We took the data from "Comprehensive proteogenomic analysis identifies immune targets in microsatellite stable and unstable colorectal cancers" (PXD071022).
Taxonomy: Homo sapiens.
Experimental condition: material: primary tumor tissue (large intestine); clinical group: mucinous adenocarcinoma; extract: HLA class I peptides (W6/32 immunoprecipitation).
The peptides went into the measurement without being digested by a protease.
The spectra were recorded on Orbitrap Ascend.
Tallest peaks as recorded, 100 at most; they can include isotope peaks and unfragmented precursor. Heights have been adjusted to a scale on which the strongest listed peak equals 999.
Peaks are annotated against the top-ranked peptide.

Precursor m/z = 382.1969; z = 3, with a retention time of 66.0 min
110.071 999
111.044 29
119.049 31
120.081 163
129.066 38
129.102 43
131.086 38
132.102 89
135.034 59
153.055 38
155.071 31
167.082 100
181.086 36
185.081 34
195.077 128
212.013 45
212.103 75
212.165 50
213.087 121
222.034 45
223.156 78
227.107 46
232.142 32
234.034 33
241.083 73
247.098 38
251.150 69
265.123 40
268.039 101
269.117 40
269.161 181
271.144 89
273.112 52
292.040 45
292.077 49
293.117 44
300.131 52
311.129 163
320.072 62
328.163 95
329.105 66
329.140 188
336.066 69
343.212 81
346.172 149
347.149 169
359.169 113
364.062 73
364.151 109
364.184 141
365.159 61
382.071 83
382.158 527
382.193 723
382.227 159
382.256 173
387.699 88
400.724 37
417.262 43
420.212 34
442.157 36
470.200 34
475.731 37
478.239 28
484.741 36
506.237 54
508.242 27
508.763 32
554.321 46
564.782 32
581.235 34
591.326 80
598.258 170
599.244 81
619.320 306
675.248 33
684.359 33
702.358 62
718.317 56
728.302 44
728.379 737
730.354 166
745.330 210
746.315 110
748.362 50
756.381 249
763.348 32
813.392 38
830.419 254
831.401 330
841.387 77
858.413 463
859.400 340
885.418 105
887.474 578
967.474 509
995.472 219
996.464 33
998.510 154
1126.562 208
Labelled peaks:
mz,ion
132.102,y1 +I
269.161,y2 +H
343.212,y5^2 +RFL
400.724,y6^2 +D
887.474,y7 +S
508.763,y8^2 +E
251.150,y2-18
998.510,y8-18
241.083,b2-17
442.157,b4-18
598.258,b5-18
599.244,b5-17
745.330,b6-18
746.315,b6-17
858.413,b7-18
859.400,b7-17
995.472,b8-18
359.169,int. SDR
417.262,int. RFL
506.237,int. SDRF
554.321,int. RFLH
110.071,immonium H
120.081,immonium F
Possible sequences: {"QESDRFLHI": 0.99}
Modifications: none | Chemical formula: C50H77N15O16 | Explained intensity: 34% | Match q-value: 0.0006 | From protein: Exportin-7 (XPO7, Q9UIA9) | Precursor neutral mass: 1143.569 Da | Order taken from the database: R5-L7